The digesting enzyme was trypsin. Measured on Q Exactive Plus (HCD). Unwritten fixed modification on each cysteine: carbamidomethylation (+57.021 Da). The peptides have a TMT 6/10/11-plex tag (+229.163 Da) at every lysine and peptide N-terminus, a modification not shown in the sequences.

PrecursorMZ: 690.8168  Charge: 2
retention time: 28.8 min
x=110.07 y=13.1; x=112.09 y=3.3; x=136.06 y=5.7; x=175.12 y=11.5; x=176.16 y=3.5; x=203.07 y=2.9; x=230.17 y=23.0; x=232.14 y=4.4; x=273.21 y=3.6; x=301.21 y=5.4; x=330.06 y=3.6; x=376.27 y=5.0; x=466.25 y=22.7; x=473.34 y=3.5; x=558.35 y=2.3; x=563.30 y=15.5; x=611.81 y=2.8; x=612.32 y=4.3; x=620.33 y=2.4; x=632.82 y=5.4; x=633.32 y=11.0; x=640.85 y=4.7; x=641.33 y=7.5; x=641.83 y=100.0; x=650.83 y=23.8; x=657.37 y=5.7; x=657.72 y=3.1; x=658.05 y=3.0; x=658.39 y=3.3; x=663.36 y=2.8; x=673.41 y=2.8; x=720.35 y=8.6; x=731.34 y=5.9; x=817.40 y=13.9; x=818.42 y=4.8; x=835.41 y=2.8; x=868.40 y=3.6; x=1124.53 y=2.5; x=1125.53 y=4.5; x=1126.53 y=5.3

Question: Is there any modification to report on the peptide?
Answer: Yes, phosphorylation on S7.

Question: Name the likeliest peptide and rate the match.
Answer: AFDGAGS[Phospho]PHGR (very high, 99%)

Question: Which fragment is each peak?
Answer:
* 641.83 = prec-H3PO4++
* 230.17 = cleaved tag
* 466.25 = y4
* 563.30 = b3
* 817.40 = b7-H3PO4
* 110.07 = Imm-H
* 175.12 = y1
* 720.35 = y8-H3PO4
* 301.21 = b1
* 232.14 = y2
* 273.21 = a1
* 112.09 = Imm-R-NH3
* 620.33 = b4

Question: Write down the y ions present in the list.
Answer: y1, y2 and y4.

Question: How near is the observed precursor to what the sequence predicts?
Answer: Theoretical m/z 690.8166; mass error +0.3 ppm.

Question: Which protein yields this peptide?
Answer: RelA-associated inhibitor (Ppp1r13l, Q5I1X5), residues 145 to 155.